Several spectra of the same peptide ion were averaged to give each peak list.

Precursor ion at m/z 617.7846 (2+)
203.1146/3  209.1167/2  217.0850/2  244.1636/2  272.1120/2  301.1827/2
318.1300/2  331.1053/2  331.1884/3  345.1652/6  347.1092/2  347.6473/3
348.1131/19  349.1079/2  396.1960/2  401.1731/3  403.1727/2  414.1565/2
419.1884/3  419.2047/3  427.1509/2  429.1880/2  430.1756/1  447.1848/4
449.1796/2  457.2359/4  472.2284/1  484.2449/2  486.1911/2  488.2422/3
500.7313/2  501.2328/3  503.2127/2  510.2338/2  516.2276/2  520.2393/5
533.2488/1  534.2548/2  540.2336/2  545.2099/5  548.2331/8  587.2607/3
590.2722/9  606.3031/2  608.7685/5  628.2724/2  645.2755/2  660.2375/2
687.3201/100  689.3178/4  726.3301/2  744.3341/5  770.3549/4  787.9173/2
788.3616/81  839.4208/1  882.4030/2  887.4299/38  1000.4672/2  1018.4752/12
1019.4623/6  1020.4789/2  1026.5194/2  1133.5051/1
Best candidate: TN(deam)MVTPGSDSPK [confident]
Modifications: deamidation on N2 | Theoretical neutral mass: 1233.5547 Da | Matched intensity: 78% | Backbone bonds with an ion: 9 of 11 | Order not shown by the fragments: S8-D9, P11-K12
Assignments: 217.0850 -> b_2+ | 244.1636 -> y_2+ | 331.1884 -> y_3+ | 347.1092 -> GSDS internal | 348.1131 -> b_3+ | 419.1884 -> a_4+ | 429.1880 -> b_4-H2O+ | 447.1848 -> b_4+ | 500.7313 -> y_10-H2O++ | 501.2328 -> y_10-NH3++ | 516.2276 -> y_5-NH3+ | 520.2393 -> a_5+ | 533.2488 -> y_5+ | 548.2331 -> b_5+ | 590.2722 -> y_6+ | 608.7685 -> p-H2O++ | 628.2724 -> b_6-NH3+ | 645.2755 -> b_6+ | 687.3201 -> y_7+ | 770.3549 -> y_8-H2O+ | 788.3616 -> y_8+ | 887.4299 -> y_9+ | 1000.4672 -> y_10-H2O+ | 1018.4752 -> y_10+ | 1019.4623 -> y_10+ isotope | 1020.4789 -> y_10+ 2nd isotope | 1133.5051 -> y_11+

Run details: Origin (species): Zea mays. Fragmentation technique: CID.